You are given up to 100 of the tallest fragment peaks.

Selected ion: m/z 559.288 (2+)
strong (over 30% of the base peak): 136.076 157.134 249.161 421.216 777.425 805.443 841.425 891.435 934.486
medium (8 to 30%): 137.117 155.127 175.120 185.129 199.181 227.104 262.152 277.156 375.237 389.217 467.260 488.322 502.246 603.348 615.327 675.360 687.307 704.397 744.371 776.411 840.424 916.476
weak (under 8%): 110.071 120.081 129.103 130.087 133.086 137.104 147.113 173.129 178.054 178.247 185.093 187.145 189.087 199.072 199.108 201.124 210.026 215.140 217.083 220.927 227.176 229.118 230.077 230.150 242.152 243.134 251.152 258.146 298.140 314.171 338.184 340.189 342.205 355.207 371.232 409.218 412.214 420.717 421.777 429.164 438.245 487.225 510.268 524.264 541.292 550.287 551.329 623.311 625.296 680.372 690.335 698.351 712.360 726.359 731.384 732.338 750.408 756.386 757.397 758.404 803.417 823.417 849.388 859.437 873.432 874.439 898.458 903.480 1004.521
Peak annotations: immonium Y = 136.076, y1-H2O = 137.117, y1 = 155.127, a2 = 249.161, b2 = 277.156, y3-NH3 = 338.184, int(LPE) = 340.189, y3 = 355.207, y7-CH4SO++ = 389.217, y7-H2O++ = 412.214, y7++ = 421.216, y4-CH4SO = 438.245, int(PELM(ox)) = 487.225, y4 = 502.246, p-H2O++ = 550.287, y5-CH4SO = 551.329, y5 = 615.327, y6-CH4SO = 680.372, int(PELM(ox)AE) = 687.307, y6-H2O = 726.359, y6 = 744.371, y7-CH4SO = 777.425, y7-H2O = 823.417, y7 = 841.425
Likeliest peptide: YLPELM(ox)AEK(+8)
Match confidence: 0.99
Alternative assignments: none
Modifications: oxidation on M6 and a heavy SILAC label on K9; Molecular formula: C44[13C]6H80N8[15N]2O16S; Monoisotopic mass: 1116.5616 Da; Matched intensity: 45%; Bonds covered: 6 of 8; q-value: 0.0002; Precursor neutral mass: 1116.561 Da

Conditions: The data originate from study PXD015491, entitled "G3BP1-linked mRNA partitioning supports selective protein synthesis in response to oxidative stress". Sampled organism(s): Homo sapiens. The sample: strain: PC-3; material: cells; extract: streptavidin pull-down of APEX-biotinylated proteins; silac mix: light empty-vector APEX control and heavy APEX-G3BP1. For digestion, trypsin was used. Acquisition: HCD on Orbitrap Fusion Lumos.